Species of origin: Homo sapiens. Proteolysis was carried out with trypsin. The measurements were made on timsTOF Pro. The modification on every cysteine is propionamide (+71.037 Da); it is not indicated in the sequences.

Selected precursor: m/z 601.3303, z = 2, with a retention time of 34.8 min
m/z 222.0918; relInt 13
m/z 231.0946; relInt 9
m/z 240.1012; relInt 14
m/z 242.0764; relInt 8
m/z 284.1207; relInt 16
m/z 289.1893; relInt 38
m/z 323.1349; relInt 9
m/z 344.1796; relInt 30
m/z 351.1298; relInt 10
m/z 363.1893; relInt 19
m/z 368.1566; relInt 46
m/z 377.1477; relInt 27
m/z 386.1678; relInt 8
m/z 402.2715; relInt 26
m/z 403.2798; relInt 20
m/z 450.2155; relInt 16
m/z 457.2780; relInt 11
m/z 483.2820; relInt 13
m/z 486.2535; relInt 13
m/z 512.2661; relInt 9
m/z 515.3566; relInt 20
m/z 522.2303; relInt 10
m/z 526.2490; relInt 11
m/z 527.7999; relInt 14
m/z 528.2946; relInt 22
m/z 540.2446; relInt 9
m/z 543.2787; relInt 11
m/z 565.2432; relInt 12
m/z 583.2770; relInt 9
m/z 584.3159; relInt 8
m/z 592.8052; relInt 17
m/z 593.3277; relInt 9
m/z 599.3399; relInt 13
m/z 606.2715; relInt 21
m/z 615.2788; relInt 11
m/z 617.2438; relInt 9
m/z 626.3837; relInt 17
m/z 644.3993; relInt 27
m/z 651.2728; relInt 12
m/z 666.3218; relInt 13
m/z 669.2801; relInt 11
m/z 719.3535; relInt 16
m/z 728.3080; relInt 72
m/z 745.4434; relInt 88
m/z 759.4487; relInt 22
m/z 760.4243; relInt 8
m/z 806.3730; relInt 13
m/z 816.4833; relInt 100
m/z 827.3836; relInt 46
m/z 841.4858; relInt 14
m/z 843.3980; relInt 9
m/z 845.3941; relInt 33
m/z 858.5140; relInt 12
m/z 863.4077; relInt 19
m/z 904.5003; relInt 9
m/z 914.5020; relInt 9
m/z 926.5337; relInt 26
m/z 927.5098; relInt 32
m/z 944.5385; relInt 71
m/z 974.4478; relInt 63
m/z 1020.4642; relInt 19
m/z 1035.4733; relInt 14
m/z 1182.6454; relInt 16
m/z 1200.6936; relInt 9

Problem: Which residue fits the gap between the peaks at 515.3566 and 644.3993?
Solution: The observed gap, 129.0427, agrees with the residue mass of glutamate (E), 129.0426.

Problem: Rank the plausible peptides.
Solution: EQQATELLAAK
Assignment confidence: 99%

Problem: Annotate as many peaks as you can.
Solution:
m/z 289.1893: y(3)
m/z 402.2715: y(4)
m/z 515.3566: y(5)
m/z 644.3993: y(6)
m/z 745.4434: y(7)
m/z 816.4833: y(8)
m/z 944.5385: y(9)
m/z 386.1678: b(3)
m/z 626.3837: y(6)-H2O
m/z 926.5337: y(9)-H2O
m/z 927.5098: y(9)-NH3
m/z 527.7999: y(10)-H2O²⁺
m/z 528.2946: y(10)-NH3²⁺
m/z 240.1012: b(2)-H2O
m/z 368.1566: b(3)-H2O
m/z 540.2446: b(5)-H2O
m/z 669.2801: b(6)-H2O
m/z 344.1796: int. TEL

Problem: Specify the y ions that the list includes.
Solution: y3, y4, y5, y6, y7, y8 and y9.

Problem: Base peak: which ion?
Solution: The ion y(8) gives the peak at m/z 816.4833; it corresponds to the last 8 residues (ATELLAAK), charge 1+.